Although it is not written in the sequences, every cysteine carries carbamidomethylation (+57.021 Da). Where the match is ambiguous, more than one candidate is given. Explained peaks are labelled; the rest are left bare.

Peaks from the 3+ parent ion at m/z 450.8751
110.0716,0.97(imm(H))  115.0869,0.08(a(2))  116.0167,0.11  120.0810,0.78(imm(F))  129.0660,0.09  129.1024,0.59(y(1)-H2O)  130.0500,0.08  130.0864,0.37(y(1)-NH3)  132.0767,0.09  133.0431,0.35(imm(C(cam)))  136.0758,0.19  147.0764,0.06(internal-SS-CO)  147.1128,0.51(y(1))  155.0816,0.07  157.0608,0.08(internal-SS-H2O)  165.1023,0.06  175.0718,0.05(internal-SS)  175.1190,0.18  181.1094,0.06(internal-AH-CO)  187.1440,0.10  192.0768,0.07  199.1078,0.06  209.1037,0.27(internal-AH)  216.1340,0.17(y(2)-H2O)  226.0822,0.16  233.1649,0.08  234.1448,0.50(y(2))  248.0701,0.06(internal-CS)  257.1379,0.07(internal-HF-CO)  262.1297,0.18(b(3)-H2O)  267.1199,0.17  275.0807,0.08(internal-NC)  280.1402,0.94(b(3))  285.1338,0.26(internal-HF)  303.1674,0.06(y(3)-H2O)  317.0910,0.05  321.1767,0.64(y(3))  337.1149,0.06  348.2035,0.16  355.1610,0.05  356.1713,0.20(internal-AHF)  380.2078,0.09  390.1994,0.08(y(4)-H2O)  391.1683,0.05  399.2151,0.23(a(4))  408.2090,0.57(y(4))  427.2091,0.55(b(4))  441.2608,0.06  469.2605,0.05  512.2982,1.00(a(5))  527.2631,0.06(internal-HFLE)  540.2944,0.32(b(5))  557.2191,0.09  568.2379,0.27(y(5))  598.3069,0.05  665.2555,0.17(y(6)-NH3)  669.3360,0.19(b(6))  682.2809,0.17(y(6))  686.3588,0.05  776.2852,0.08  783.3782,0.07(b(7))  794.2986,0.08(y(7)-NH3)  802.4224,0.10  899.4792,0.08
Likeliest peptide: AAHFLENCSSSK (confidence 98%)
Modified residues: only the fixed ones
Error: +0.1 ppm
Explained intensity: 81%
Bond coverage: 9 of 11
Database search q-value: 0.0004
Neutral mass: 1349.603 Da

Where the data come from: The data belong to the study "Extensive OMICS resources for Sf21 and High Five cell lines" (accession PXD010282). Organisms in this study: Spodoptera frugiperda and Trichoplusia ni. Experimental condition: strain: Sf21; material: cells; extract: tryptic peptides, high pH reversed-phase prefractionated; method: MaxQuant Andromeda peak list, HCD FTMS. The peptides result from digestion with trypsin. Processing: isotope clusters collapsed and converted to charge 1; other peaks left as measured.